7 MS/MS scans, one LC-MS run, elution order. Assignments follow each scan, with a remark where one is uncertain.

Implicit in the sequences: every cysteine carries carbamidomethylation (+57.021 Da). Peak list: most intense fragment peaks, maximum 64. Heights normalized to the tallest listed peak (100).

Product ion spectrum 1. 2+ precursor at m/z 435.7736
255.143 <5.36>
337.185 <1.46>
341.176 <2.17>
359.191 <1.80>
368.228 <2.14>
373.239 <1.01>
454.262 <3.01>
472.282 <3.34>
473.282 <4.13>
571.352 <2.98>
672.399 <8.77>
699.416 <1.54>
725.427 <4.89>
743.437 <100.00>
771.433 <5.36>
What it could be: none found

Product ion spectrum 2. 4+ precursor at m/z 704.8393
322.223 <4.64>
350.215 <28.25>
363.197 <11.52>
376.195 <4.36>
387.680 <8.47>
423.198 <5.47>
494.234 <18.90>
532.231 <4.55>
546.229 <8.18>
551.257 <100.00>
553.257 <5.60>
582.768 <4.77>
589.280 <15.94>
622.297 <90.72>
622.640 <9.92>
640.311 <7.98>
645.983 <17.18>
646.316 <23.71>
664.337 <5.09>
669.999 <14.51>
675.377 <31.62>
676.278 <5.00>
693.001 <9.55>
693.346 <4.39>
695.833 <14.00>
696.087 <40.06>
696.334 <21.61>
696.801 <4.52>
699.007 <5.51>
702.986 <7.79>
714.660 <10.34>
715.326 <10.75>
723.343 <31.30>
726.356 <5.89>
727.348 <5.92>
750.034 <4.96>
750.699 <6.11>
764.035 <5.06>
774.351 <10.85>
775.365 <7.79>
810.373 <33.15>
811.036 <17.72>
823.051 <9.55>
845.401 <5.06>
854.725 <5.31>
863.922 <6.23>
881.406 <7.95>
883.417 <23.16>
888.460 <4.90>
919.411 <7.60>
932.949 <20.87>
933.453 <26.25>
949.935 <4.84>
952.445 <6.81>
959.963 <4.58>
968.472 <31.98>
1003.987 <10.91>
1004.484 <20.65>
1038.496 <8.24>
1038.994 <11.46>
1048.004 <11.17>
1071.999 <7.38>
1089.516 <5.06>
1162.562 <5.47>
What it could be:
  VHIPVEPDM[Oxidation]GNFRQEVAASTAGMSTR (confidence 0.90)
Modified residues: oxidation on M9 | Precursor mass error: -3.6 ppm | Species: Mycobacterium phage
Ions assigned: 322.223 = a3; 350.215 = b3; 363.197 = y3; 494.234 = y4; 551.257 = y5; 589.280 = b15 3+; 622.297 = y6; 645.983 = b17 3+; 646.316 = b17 3+ isotope; 675.377 = b6; 714.660 = y20 3+; 723.343 = y7; 810.373 = y8; 823.051 = y23 3+; 881.406 = y9; 883.417 = b15 2+; 932.949 = b16 2+; 933.453 = b16 2+ isotope; 952.445 = y10; 959.963 = b17-NH3 2+; 968.472 = b17 2+; 1003.987 = b18 2+; 1004.484 = b18 2+ isotope; 1038.496 = b19-H2O 2+; 1038.994 = b19-NH3 2+; 1089.516 = b20-NH3 2+; 1162.562 = y12-H2O

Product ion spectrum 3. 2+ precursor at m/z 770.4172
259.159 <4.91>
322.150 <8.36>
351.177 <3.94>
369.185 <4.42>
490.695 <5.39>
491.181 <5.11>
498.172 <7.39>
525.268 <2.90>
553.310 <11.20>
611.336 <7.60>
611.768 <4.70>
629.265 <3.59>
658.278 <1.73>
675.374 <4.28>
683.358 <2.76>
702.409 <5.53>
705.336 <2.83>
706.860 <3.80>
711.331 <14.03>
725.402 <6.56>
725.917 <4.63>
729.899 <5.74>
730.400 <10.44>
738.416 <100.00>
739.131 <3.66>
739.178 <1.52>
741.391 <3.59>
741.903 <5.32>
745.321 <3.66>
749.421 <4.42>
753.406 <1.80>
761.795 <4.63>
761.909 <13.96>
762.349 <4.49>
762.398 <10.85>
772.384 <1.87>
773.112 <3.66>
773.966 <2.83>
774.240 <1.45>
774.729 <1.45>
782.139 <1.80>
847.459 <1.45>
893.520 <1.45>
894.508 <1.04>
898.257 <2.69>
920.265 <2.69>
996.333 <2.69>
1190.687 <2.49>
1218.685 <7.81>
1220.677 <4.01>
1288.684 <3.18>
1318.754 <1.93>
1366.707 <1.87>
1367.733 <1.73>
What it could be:
  RPDAIGLAVPLDM[Oxidation]R (confidence 0.90)
Modified residues: oxidation on M13 | Precursor mass error: -2.6 ppm | Species: Mycobacterium phage
Ions assigned: 322.150 = y2; 351.177 = b3-H2O; 369.185 = b3; 553.310 = b5; 683.358 = b13 2+; 738.416 = p-CH4SO 2+; 761.909 = p-NH3 2+; 893.520 = b9; 1190.687 = a12; 1218.685 = b12; 1366.707 = y13-NH3

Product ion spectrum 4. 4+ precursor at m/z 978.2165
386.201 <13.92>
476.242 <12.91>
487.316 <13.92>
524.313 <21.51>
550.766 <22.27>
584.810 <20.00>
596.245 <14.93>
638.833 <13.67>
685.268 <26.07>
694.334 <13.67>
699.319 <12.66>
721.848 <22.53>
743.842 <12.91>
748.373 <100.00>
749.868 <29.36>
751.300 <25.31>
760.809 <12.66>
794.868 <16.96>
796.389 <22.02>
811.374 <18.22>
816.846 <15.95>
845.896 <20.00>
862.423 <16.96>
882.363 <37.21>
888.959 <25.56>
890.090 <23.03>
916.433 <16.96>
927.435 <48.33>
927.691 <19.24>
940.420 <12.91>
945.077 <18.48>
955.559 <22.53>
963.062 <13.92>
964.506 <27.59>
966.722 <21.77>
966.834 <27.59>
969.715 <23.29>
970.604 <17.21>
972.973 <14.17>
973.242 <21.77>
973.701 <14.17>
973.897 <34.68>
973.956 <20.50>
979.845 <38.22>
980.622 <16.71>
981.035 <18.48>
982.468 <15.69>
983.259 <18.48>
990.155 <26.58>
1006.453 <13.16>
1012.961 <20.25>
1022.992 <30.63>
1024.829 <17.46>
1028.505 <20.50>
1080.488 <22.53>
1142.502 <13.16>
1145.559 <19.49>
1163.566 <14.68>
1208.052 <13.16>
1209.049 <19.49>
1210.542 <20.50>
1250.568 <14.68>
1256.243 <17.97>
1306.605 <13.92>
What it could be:
  GFSADHSQIAQTKDTMFTGYLDPVQAKDYFAEAEK (confidence 0.60)
  anything else (confidence 0.40)
Ions assigned: 476.242 = y4; 550.766 = y9 2+; 694.334 = y6; 743.842 = b14 2+; 748.373 = y13 2+; 862.423 = y15 2+; 973.701 = p-H2O 4+; 973.956 = p-NH3 4+; 1022.992 = y18 2+; 1142.502 = b11; 1145.559 = b31 3+; 1208.052 = b22 2+

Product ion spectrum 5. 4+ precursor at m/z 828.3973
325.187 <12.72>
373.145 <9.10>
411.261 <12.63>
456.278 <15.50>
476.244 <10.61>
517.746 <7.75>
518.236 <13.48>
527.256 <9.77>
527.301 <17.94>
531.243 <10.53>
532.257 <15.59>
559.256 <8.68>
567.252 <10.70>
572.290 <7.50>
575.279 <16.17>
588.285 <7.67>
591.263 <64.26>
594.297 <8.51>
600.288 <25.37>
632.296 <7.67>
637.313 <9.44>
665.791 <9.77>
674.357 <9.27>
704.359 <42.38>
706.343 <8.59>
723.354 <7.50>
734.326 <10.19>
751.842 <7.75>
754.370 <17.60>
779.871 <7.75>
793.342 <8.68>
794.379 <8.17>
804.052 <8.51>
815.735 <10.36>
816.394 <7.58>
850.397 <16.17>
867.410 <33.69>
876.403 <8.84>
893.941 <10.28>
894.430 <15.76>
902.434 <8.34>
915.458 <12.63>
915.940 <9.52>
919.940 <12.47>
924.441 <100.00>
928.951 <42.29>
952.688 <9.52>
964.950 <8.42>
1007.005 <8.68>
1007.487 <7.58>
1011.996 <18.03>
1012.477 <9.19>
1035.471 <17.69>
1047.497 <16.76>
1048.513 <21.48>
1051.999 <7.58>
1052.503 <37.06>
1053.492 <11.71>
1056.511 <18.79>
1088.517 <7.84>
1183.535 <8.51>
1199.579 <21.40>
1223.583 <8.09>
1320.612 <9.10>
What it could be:
  VATAIAM[Oxidation]AFDNAALHGTNAPSAFQGYLDQSNK (confidence 0.90)
Modified residues: oxidation on M7 | Precursor mass error: -3.7 ppm | Species: Mycobacterium phage
Ions assigned: 325.187 = b4-H2O; 456.278 = b5; 476.244 = y4; 517.746 = y9-H2O 2+; 518.236 = y9-NH3 2+; 591.263 = y5; 600.288 = y10 2+; 674.357 = b7; 704.359 = y6; 754.370 = y14-H2O 2+; 850.397 = y7-NH3; 867.410 = y7; 919.940 = b19-H2O 2+; 924.441 = y8; 928.951 = b19 2+; 1007.487 = b10; 1011.996 = b21-H2O 2+; 1012.477 = b21-NH3 2+; 1035.471 = y9-NH3; 1047.497 = y30 3+; 1052.503 = y9; 1056.511 = b22 2+; 1199.579 = y10

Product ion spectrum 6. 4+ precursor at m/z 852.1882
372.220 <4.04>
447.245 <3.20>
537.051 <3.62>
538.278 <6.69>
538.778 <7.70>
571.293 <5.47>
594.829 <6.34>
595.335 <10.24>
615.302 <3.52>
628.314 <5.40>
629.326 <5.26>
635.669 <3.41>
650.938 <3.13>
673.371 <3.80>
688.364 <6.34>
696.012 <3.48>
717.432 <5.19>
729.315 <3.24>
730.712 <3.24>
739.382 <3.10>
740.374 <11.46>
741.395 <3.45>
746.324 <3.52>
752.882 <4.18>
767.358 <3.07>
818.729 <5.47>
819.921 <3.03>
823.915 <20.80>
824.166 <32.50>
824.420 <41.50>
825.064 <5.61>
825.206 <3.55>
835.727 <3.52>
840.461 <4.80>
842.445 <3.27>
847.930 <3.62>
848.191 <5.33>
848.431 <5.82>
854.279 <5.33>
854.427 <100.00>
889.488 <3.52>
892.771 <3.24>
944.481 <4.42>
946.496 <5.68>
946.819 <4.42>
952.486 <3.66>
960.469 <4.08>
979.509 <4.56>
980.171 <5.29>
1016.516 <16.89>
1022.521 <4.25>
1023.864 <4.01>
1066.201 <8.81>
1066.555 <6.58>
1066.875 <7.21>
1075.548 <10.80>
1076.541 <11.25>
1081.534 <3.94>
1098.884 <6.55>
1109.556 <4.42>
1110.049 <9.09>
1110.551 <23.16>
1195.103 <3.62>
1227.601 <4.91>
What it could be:
  IPMGATGIVIPHWTGDVSAQWIGEGDMKPITK (confidence 0.90)
Modified residues: none | Precursor mass error: -0.7 ppm | Species: Mycobacterium phage
Ions assigned: 538.278 = y10 2+; 538.778 = y10 2+ isotope; 571.293 = b6; 594.829 = y11 2+; 628.314 = b7; 717.432 = y6; 740.374 = y20 3+; 741.395 = b8; 823.915 = b16 2+; 840.461 = b9; 847.930 = p-NH3 4+; 889.488 = y8; 952.486 = b19 2+; 979.509 = y27 3+; 1016.516 = b20 2+; 1075.548 = y10; 1109.556 = b21 2+; 1110.049 = y20 2+; 1110.551 = y20 2+ isotope

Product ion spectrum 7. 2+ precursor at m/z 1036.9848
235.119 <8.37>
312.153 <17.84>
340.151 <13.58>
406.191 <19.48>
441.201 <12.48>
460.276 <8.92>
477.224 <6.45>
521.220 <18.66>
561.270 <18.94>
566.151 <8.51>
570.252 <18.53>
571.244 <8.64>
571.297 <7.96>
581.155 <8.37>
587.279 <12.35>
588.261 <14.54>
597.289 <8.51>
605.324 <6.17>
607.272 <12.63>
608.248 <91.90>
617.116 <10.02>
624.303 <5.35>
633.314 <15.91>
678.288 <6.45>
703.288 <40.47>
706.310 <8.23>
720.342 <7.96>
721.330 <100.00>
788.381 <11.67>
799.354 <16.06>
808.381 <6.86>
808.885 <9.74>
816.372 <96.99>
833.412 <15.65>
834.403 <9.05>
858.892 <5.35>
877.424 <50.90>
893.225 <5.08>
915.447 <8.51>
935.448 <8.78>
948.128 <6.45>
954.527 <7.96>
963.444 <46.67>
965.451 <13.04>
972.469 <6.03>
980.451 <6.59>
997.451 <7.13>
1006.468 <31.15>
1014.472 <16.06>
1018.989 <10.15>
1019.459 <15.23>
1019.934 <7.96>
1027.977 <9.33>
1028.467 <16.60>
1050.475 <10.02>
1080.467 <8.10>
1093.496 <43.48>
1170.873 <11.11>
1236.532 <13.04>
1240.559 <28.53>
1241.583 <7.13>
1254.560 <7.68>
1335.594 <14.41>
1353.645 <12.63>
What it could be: no peptide assigned

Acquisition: The sample analysed here came from Mycobacterium phage Bxb1. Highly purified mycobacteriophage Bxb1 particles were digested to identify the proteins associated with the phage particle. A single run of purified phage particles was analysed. Conditions of this sample: material: purified phage particles; extract: SDS lysate, S-trap tryptic digest. The proteins underwent trypsin digestion. Mass spectrometer: timsTOF Pro 2.